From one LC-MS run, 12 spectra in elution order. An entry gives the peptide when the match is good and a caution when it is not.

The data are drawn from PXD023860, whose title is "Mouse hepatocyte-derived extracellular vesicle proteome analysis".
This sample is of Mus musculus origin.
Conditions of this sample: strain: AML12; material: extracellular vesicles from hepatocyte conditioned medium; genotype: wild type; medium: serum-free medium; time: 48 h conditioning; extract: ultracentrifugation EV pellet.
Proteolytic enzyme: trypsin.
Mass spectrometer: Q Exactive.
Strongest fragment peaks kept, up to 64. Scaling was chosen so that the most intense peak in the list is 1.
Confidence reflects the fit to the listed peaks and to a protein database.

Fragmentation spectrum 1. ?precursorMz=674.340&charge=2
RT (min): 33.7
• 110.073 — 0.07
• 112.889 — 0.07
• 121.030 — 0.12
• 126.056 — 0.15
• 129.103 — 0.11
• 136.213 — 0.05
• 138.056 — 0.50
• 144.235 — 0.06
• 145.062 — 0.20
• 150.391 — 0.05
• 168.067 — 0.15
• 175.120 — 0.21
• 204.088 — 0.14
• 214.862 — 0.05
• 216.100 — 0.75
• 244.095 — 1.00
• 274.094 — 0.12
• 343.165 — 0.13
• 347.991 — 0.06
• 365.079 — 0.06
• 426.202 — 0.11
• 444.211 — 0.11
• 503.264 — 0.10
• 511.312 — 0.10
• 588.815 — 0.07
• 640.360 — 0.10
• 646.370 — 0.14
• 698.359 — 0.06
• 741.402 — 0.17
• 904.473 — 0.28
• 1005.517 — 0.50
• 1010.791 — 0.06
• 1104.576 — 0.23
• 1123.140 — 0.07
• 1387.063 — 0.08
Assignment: [+57.0215]-DAVTYTEHAKR (likely, 65%) or D[+57.0215]AVTYTEHAKR (unlikely, 5%)
The fragments leave the site open.
Fragment ions (top candidate): 110.073 [immonium H] | 145.062 [a1] | 175.120 [y1] | 216.100 [a2] | 244.095 [b2] | 343.165 [b3] | 426.202 [b4-H2O] | 444.211 [b4] | 503.264 [y8++] | 511.312 [y4] | 640.360 [y5] | 741.402 [y6] | 904.473 [y7] | 1005.517 [y8] | 1104.576 [y9]

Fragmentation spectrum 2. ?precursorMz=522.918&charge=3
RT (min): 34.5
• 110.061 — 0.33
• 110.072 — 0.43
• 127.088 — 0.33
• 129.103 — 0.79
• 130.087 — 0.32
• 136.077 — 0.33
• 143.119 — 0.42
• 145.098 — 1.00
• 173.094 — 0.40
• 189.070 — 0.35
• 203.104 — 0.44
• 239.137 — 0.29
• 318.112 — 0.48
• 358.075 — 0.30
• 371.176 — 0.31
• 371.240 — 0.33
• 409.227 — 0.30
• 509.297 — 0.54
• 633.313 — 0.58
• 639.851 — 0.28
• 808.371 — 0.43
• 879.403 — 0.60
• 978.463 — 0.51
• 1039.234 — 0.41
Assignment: ATEGMVVADK[+57.0215]NC[+57.0215]SK (unlikely, 30%) or ATEGMVVAD[+57.0215]KNC[+57.0215]SK (unlikely, 5%)
The fragments leave the site open.
Fragment ions (top candidate): 129.103 [y1-H2O] | 130.087 [y1-NH3] | 145.098 [a2] | 173.094 [b2] | 318.112 [EGM internal] | 633.313 [y11++] | 808.371 [y6] | 879.403 [y7] | 978.463 [y8]

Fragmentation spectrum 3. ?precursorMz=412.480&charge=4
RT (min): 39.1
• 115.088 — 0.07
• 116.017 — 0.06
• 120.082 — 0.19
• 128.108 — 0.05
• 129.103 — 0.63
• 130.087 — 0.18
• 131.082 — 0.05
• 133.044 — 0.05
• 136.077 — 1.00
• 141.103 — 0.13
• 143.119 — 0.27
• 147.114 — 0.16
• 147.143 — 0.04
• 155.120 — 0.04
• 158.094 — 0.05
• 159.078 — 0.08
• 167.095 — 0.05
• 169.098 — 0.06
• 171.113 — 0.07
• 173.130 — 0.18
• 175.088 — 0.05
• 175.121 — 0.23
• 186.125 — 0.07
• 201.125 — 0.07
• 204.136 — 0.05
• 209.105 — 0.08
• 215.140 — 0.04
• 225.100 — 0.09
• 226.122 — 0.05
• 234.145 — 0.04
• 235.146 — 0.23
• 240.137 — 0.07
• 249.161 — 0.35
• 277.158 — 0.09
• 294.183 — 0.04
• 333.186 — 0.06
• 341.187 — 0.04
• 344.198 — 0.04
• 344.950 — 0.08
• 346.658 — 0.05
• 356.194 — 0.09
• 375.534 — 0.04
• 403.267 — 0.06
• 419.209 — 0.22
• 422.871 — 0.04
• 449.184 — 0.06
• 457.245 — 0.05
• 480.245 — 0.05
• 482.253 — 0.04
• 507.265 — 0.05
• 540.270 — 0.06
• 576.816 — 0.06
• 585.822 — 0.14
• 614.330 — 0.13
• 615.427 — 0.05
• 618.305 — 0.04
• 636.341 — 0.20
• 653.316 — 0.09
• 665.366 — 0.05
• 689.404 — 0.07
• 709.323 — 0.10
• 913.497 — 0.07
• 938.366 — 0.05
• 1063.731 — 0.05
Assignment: IYVTGSLSHSAQAK[+57.0215]K (likely, 70%)
Fragment ions: 129.103 [y1-H2O] | 130.087 [y1-NH3] | 136.077 [immonium Y] | 147.114 [y1] | 249.161 [a2] | 277.158 [b2] | 403.267 [y3] | 457.245 [y8++] | 576.816 [y11-H2O++] | 585.822 [y11++] | 636.341 [y12++] | 689.404 [y6] | 913.497 [y8]

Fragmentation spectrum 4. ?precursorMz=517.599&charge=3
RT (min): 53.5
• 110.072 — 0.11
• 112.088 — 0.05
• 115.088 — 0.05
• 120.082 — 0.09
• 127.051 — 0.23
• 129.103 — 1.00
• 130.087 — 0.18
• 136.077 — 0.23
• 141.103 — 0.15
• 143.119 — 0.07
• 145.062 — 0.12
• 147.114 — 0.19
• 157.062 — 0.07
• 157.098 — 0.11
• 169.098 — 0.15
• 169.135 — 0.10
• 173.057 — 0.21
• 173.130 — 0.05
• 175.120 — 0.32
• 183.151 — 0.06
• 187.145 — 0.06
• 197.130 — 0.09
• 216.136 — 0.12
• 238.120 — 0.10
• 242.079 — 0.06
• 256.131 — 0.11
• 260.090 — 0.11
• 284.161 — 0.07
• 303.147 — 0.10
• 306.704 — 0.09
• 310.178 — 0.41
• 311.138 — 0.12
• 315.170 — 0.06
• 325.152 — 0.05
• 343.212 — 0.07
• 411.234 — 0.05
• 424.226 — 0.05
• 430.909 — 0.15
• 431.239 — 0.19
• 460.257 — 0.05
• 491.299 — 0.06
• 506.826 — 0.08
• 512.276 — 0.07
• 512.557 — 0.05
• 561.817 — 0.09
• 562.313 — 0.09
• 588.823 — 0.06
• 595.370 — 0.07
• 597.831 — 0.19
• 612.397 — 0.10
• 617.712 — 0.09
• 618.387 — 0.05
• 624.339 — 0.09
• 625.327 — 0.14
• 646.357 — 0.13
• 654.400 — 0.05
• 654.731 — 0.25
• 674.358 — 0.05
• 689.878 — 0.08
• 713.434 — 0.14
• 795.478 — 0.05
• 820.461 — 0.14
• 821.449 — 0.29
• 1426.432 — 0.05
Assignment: GDSPASSKPVSIN[+0.9840]YK (probable, 85%)
Elemental formula: C67H107N17O25; Organism: Mus musculus
Fragment ions: 129.103 [y1-H2O] | 130.087 [y1-NH3] | 136.077 [immonium Y] | 145.062 [a2] | 147.114 [y1] | 173.057 [b2] | 238.120 [SPA-H2O internal] | 242.079 [b3-H2O] | 256.131 [SPA internal] | 260.090 [b3] | 284.161 [PVS internal] | 310.178 [y2] | 411.234 [y7++] | 431.239 [y12+++] | 512.276 [PVSIN[+0.9840] internal] | 562.313 [y10++] | 588.823 [y11-H2O++] | 597.831 [y11++] | 625.327 [y5] | 646.357 [y12++] | 689.878 [y13++] | 821.449 [y7]

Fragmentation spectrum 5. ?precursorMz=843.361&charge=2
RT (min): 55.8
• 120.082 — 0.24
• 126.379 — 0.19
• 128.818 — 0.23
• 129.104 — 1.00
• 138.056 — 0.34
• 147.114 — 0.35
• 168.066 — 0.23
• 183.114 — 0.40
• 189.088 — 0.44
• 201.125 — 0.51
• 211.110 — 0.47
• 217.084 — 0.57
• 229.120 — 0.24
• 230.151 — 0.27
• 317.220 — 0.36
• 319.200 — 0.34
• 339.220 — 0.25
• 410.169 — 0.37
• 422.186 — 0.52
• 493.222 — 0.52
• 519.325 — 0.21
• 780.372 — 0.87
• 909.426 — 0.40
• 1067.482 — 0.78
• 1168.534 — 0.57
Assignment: EVEC[+57.0215]TGTESSLASC[+57.0215]R (confident, 99%)
Elemental formula: C64H108N20O29S2; Organism: Mus musculus; Specificity: one end was not made by the enzyme
Fragment ions: 189.088 [ES-CO internal] | 201.125 [a2] | 211.110 [b2-H2O] | 217.084 [ES internal] | 229.120 [b2] | 422.186 [y3] | 493.222 [y4] | 780.372 [y7] | 1067.482 [y10] | 1168.534 [y11]

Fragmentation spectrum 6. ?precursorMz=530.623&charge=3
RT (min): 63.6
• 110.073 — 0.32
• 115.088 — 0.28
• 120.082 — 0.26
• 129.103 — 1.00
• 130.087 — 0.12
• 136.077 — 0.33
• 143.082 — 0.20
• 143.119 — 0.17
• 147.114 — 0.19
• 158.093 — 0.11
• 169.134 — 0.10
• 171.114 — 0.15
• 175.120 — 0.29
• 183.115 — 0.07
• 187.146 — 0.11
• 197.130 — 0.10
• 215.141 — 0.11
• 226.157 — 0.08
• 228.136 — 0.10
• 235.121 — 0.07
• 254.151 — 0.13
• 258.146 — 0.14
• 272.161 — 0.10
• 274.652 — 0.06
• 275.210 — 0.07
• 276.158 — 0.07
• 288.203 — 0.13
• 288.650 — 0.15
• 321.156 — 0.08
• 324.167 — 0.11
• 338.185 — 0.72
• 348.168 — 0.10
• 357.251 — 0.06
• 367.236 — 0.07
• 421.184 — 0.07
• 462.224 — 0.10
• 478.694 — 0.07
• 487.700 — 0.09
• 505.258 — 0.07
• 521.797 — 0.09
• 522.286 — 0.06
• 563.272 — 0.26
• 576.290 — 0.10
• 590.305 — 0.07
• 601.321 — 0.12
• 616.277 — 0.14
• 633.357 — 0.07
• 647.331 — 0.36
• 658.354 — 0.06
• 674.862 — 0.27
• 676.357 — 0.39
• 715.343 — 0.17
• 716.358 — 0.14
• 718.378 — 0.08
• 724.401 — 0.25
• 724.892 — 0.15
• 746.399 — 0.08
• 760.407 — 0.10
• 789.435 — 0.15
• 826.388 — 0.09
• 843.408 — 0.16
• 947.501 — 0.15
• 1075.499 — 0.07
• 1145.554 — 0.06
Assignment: AAVFNH[+57.0215]FISDGVKK (unlikely, 35%)
Fragment ions: 110.073 [immonium H] | 115.088 [a2] | 120.082 [immonium F] | 129.103 [y1-H2O] | 130.087 [y1-NH3] | 143.082 [b2] | 147.114 [y1] | 275.210 [y2] | 357.251 [y3-NH3] | 601.321 [y10++] | 633.357 [y6] | 674.862 [y11++] | 724.401 [y12++] | 826.388 [b7-H2O]

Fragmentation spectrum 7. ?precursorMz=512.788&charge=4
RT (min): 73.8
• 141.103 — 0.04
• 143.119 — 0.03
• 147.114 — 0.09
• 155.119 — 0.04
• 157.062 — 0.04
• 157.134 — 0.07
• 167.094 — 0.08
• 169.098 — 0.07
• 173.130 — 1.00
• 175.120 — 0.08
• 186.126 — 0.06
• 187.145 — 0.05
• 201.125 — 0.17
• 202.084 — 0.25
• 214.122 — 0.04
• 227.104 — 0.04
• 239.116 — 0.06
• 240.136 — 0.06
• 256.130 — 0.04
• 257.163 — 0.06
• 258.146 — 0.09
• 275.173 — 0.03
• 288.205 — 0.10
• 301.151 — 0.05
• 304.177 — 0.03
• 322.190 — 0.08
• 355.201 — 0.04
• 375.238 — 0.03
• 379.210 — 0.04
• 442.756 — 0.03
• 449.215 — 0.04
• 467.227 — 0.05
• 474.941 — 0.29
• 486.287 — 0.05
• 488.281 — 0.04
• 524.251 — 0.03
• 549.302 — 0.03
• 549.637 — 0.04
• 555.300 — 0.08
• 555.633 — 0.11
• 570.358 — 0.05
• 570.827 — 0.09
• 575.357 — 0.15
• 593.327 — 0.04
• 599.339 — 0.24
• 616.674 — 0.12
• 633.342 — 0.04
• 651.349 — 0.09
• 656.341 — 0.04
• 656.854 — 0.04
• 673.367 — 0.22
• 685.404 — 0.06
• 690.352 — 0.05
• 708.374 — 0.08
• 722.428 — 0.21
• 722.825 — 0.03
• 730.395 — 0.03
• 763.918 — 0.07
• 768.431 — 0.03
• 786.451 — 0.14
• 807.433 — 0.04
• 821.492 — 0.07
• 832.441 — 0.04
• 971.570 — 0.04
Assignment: TVAIHTLDPEK[+57.0215]LGQGGVQK (likely, 75%)
Fragment ions: 147.114 [y1] | 173.130 [a2] | 201.125 [b2] | 214.122 [GGV internal] | 227.104 [PE internal] | 239.116 [HT internal] | 257.163 [y2-H2O] | 258.146 [y2-NH3] | 275.173 [y2] | 322.190 [AIH internal] | 467.227 [HTLD internal] | 486.287 [y9++] | 488.281 [y5] | 555.300 [y15+++] | 555.633 [y15+++ iso1] | 599.339 [y11++] | 616.674 [y17+++] | 656.341 [y7-NH3] | 656.854 [y12++] | 673.367 [y7] | 763.918 [y14++] | 786.451 [y8] | 832.441 [y15++] | 971.570 [y9]

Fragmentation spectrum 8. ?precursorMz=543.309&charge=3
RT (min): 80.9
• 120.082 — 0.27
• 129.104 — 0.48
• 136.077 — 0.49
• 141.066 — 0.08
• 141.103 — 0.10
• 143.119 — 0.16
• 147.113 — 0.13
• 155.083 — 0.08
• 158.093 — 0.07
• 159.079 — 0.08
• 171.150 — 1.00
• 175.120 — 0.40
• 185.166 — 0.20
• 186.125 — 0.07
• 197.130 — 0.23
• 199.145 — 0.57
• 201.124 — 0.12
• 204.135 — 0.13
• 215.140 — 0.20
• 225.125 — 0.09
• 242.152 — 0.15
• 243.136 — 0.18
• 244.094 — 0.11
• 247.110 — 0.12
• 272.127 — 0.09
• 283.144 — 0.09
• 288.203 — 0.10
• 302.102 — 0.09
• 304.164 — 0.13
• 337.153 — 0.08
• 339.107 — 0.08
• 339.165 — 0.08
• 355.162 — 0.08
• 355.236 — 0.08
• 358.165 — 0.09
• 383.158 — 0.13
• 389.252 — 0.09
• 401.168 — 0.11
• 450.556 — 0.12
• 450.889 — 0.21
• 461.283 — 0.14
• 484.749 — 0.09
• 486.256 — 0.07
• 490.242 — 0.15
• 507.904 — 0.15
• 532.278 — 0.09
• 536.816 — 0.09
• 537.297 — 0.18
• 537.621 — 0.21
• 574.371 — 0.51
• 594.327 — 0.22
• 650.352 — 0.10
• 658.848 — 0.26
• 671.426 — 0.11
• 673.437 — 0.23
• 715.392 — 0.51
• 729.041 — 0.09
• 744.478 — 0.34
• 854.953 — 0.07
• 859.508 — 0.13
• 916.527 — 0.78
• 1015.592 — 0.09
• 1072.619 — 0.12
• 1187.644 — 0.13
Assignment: none found

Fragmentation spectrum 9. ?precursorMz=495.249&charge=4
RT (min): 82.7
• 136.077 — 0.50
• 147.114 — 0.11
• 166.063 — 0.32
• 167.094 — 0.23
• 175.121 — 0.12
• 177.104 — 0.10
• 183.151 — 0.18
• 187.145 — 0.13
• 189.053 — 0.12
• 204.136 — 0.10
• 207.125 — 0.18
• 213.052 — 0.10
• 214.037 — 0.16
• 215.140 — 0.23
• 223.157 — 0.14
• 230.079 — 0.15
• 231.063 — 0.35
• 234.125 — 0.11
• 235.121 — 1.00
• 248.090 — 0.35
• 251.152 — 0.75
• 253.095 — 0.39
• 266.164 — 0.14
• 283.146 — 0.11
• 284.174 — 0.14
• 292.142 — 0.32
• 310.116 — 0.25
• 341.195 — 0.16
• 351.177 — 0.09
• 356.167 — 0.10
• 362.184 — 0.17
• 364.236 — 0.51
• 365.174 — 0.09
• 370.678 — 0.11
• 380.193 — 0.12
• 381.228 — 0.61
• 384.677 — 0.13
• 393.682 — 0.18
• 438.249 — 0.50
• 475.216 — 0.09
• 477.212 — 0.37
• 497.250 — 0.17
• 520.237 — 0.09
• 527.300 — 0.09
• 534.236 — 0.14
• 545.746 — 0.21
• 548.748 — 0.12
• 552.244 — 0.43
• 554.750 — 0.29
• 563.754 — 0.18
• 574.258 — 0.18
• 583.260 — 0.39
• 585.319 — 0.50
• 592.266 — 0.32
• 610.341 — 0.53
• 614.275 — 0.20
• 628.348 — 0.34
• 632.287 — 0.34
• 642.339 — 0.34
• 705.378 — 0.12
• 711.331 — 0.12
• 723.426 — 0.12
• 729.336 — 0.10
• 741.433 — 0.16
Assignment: ELHD[+57.0215]PHYFSPIGFPHK (unlikely, 25%) or ELHDPHYFSPIGFPH[+57.0215]K (unlikely, 15%) or [+57.0215]-ELHDPHYFSPIGFPHK (unlikely, 10%) or ELH[+57.0215]DPHYFSPIGFPHK (unlikely, 5%)
The fragments leave the site open.
Fragment ions (top candidate): 136.077 [immonium Y] | 147.114 [y1] | 215.140 [a2] | 266.164 [y2-H2O] | 284.174 [y2] | 341.195 [y6-NH3++] | 362.184 [b3-H2O] | 380.193 [b3] | 381.228 [y3] | 384.677 [b6-H2O++] | 393.682 [b6++] | 475.216 [b7++] | 534.236 [b4-H2O] | 548.748 [b8++] | 552.244 [b4] | 583.260 [b9-H2O++] | 585.319 [y5] | 592.266 [b9++] | 632.287 [PHYFS internal] | 729.336 [PHYFSP internal]

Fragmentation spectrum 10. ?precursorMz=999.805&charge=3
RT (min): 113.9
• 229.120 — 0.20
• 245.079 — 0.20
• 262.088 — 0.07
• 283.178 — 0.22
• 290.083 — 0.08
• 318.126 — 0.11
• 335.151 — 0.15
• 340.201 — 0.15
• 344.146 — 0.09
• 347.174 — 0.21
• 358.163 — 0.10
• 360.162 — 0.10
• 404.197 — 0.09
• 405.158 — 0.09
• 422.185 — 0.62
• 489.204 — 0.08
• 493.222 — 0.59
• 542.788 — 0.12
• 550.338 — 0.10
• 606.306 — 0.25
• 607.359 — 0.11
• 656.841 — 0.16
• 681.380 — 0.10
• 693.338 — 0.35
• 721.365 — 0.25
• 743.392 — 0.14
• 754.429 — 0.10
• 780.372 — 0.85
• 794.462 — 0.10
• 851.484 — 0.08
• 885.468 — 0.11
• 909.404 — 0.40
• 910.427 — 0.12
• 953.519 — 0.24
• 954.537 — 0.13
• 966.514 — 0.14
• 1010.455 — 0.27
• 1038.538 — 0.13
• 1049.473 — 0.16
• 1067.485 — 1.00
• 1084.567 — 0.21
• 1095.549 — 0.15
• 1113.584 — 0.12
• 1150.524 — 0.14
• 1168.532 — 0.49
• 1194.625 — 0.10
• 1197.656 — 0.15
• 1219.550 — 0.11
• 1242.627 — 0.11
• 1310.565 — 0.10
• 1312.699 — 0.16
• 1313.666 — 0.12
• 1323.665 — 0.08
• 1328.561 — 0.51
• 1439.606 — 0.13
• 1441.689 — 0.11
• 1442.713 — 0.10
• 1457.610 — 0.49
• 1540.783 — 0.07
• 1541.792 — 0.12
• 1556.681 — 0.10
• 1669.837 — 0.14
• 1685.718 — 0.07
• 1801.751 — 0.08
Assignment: [+57.0215]-AAFGPGKGPIMLDEVEC[+57.0215]TGTESSLASC[+57.0215]R (unlikely, 35%) or AAFGPGK[+57.0215]GPIMLDEVEC[+57.0215]TGTESSLASC[+57.0215]R (unlikely, 5%)
The fragments leave the site open.
Fragment ions (top candidate): 229.120 [LD internal] | 245.079 [DE internal] | 262.088 [C[+57.0215]T internal] | 283.178 [PGK internal] | 290.083 [EC[+57.0215] internal] | 318.126 [y2-NH3] | 335.151 [y2] | 340.201 [GPGK internal] | 344.146 [DEV internal] | 347.174 [b3] | 358.163 [LDE internal] | 360.162 [MLD internal] | 404.197 [b4] | 405.158 [y3-NH3] | 422.185 [y3] | 489.204 [MLDE internal] | 493.222 [y4] | 542.788 [b11++] | 550.338 [PGKGPI internal] | 606.306 [y5] | 656.841 [b13++] | 693.338 [y6] | 721.365 [b14++] | 743.392 [b8] | 780.372 [y7] | 909.404 [y8] | 953.519 [b10] | 1010.455 [y9] | 1049.473 [y10-H2O] | 1067.485 [y10] | 1084.567 [b11] | 1150.524 [y11-H2O] | 1168.532 [y11] | 1197.656 [b12] | 1310.565 [y12-H2O] | 1328.561 [y12] | 1439.606 [y13-H2O] | 1457.610 [y13] | 1540.783 [b15] | 1541.792 [b15 iso1] | 1556.681 [y14] | 1669.837 [b16] | 1685.718 [y15]

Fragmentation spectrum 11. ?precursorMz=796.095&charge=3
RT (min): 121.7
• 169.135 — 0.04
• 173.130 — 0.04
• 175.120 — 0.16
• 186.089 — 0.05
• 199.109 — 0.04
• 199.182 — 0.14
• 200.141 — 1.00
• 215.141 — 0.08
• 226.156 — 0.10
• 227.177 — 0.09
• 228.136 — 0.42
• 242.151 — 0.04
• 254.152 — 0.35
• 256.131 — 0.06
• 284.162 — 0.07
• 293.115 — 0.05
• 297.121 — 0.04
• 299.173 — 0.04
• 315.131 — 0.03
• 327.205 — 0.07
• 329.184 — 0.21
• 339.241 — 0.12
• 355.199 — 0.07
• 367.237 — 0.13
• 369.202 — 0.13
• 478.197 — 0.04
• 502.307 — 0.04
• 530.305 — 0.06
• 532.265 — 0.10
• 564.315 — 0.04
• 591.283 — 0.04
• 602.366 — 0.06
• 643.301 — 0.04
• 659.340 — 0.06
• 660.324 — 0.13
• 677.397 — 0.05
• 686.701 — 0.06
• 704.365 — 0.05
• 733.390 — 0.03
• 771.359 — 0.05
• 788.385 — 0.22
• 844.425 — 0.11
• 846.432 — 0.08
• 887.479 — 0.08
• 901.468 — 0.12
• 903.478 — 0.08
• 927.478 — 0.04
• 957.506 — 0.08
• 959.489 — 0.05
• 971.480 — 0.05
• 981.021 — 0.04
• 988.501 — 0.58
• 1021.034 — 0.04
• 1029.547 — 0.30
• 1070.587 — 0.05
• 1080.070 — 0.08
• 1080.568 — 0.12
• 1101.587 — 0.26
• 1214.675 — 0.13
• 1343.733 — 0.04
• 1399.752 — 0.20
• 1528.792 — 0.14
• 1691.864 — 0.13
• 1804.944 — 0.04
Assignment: unassigned

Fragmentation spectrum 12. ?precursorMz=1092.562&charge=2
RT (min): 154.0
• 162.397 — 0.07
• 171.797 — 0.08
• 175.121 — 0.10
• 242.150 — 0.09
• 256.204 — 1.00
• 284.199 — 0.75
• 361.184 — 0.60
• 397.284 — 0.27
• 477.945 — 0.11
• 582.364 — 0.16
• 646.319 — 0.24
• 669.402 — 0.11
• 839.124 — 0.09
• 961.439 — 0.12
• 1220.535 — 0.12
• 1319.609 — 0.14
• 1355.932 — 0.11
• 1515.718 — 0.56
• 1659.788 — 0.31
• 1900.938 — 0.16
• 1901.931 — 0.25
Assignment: [+57.0215]-IILQGSPVVQMAEDAVDGER (likely, 70%)
Fragment ions: 175.121 [y1] | 242.150 [LQ internal] | 256.204 [a2] | 284.199 [b2] | 361.184 [y3] | 397.284 [b3] | 582.364 [b5] | 646.319 [y6] | 669.402 [b6] | 961.439 [y9] | 1220.535 [y11] | 1319.609 [y12] | 1515.718 [y14] | 1659.788 [y16] | 1900.938 [y18] | 1901.931 [y18 iso1]